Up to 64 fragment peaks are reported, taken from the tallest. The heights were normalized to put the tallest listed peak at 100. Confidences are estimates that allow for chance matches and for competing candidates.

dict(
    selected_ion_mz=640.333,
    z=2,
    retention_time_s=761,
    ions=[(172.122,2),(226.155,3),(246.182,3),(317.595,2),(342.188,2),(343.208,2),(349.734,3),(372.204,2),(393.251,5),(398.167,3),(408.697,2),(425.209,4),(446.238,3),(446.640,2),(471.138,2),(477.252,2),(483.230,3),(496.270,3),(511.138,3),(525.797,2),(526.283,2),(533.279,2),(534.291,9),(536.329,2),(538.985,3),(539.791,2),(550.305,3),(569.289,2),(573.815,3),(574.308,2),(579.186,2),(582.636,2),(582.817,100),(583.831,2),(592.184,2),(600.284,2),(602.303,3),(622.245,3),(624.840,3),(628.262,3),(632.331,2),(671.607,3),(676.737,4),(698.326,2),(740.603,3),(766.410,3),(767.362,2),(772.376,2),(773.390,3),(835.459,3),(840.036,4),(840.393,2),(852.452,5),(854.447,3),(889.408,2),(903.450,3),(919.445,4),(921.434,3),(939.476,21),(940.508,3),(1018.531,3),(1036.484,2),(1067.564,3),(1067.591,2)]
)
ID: DPKSSETAAFVK
Confidence in the match: confident, 99%
Share of listed intensity explained: 54%
Bond coverage: 7 of 11
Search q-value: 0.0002
Protein: Retinoid-inducible serine carboxypeptidase (Scpep1, Q920A5)
Protein positions: 405-416
Taxon: Mus musculus
Measured neutral mass: 1278.651 Da
Residues the ladder does not order: S5-A8, V11-K12
Assigned peaks: 226.16 -> int PK, 246.18 -> y2, 393.25 -> y3, 408.70 -> b8^2, 534.29 -> y10^2, 573.82 -> y11-H2O^2, 574.31 -> y11-NH3^2, 582.82 -> y11^2, 852.45 -> y8, 939.48 -> y9, 1067.56 -> y10

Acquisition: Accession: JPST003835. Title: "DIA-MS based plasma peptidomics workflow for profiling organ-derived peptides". In terms of species, the sample is from Mus musculus. The sample: material: liver; extract: endogenous peptide extract. Sample preparation did not include digestion with a protease. Mass spectrometer used: timsTOF HT.